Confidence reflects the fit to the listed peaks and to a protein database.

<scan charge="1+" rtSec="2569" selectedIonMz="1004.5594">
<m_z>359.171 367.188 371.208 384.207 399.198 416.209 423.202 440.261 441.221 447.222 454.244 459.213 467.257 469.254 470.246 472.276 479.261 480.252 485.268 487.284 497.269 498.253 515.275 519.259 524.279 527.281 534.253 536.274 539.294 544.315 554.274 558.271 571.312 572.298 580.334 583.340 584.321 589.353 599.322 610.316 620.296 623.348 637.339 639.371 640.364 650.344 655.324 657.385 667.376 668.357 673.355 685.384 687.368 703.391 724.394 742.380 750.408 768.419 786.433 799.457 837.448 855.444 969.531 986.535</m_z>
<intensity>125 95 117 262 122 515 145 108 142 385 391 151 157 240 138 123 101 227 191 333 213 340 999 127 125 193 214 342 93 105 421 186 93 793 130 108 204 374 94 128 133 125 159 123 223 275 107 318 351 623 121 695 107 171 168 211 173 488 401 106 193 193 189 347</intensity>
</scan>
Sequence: STINVGLTSI - 0.99
PTMs: none | Chemical formula: C43H77N11O16 | Mass error: -2.8 ppm | Bonds covered: 6 of 9 | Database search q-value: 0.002 | Order taken from the database: S1-I3, S9-I10
Peak annotations:
- b4, 416.209
- y5-H2O, 472.276
- a5, 487.284
- b5-H2O, 497.269
- b5-NH3, 498.253
- b5, 515.275
- b6-H2O, 554.274
- b6, 572.298
- y6, 589.353
- a7, 657.385
- b7-H2O, 667.376
- b7-NH3, 668.357
- b7, 685.384
- y7, 703.391
- b8-H2O, 768.419
- b8, 786.433
- y8-NH3, 799.457
- b9-H2O, 855.444
- parent-H2O, 986.535

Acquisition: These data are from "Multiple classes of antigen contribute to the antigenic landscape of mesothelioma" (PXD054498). This one is from Homo sapiens. Sample details: material: pleural effusion cells; clinical group: epithelioid malignant pleural mesothelioma; extract: HLA class I peptides (W6/32 immunoprecipitation). Note that the peptides were measured with no protease digestion. Mass spectrometer: Bruker Daltonics timsTOF series.